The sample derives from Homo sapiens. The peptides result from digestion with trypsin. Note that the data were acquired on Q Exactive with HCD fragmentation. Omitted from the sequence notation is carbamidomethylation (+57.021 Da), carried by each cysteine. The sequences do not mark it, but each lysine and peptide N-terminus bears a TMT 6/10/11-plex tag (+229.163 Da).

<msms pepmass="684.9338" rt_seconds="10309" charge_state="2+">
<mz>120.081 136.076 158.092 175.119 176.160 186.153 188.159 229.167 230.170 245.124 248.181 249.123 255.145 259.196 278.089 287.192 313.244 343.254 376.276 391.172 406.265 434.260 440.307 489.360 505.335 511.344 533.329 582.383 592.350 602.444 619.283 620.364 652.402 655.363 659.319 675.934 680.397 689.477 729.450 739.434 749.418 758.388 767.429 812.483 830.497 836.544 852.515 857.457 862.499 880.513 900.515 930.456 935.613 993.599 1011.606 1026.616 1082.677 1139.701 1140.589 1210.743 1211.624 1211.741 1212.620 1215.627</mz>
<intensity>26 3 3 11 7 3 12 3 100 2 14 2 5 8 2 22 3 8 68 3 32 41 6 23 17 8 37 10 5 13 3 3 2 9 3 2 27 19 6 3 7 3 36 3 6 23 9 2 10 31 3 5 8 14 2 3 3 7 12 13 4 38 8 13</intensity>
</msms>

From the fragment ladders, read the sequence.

The neutral mass calculated from the precursor m/z 684.9338 and charge 2+ is 1367.853 Da.

The y series is read from the C-terminus and starts from water plus a proton (19.018):
y1 376.276: +357.258 = K(+229.16)
y2 489.360: +113.084 = L/I
y3 602.444: +113.084 = L/I
y4 689.477: +87.033 = S
y5 836.544: +147.067 = F
y6 935.613: +99.069 = V
y7 1082.677: +147.064 = F
From: last y ion; to: whole peptide (MH+); difference: 286.18 = G with the terminal +229.16

b ions in order from the N-terminus, measured from a proton (1.007):
b1 287.192: +286.185 = G with the terminal +229.16
b2 434.260: +147.068 = F
b3 533.329: +99.069 = V
b4 680.397: +147.068 = F
b5 767.429: +87.032 = S
b6 880.513: +113.084 = L/I
b7 993.599: +113.086 = L/I
How far from the last b ion to MH+ minus water? 357.25 = K(+229.16)

For the matched peptide, GFVFSLIK, the calculated mass is 1367.858 Da. The masses do not tell L from I, so that choice is not read from the ladders.

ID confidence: 0.99
Fragment ions: 230.17 = intact tag, 376.28 = y1, 434.26 = b2, 533.33 = b3, 767.43 = b5, 406.27 = a2, 880.51 = b6, 680.40 = b4, 120.08 = Imm-F, 836.54 = y5, 489.36 = y2, 287.19 = b1, 689.48 = y4, 505.34 = a3, 993.60 = b7, 602.44 = y3, 862.50 = b6-H2O, 852.52 = a6, 259.20 = a1, 935.61 = y6, 749.42 = b5-H2O, 1082.68 = y7, 739.43 = a5, 652.40 = a4, 675.93 = parent-H2O 2+